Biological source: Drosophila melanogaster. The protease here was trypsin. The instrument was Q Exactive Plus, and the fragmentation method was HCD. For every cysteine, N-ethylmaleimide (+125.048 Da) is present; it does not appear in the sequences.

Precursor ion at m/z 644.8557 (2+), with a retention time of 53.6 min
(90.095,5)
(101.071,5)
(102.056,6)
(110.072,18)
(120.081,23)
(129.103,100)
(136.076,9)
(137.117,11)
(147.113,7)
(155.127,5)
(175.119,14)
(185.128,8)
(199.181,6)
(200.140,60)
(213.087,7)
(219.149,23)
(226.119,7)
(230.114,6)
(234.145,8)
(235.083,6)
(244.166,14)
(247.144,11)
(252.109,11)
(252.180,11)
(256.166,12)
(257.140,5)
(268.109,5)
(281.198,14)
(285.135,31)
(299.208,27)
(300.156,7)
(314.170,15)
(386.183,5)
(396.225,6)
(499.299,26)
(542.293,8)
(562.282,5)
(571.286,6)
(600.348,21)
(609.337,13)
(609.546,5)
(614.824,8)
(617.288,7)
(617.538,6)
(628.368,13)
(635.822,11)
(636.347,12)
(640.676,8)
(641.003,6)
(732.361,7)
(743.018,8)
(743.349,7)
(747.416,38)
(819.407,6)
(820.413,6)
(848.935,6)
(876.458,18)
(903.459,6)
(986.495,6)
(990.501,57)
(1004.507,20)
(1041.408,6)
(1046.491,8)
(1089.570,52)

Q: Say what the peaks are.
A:
| m/z | ion |
|---|---|
| 175.119 | y1 +R |
| 499.299 | y4 +PNL |
| 600.348 | y5 +T |
| 747.416 | y6 +F |
| 876.458 | y7 +E |
| 990.501 | y8 +N |
| 1089.570 | y9 +V |
| 609.337 | y10++ +K |
| 200.140 | b2 +AK |
| 299.208 | b3 +V |
| 542.293 | b5 +NE |
| 281.198 | b3-H2O |
| 396.225 | b4-NH3 |
| 636.347 | p-NH3++ |
| 102.056 | imm(E) |
| 120.081 | imm(F) |

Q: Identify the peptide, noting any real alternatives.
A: AKVNEFTPNLR
ID confidence: confident, 99%
Also possible: none close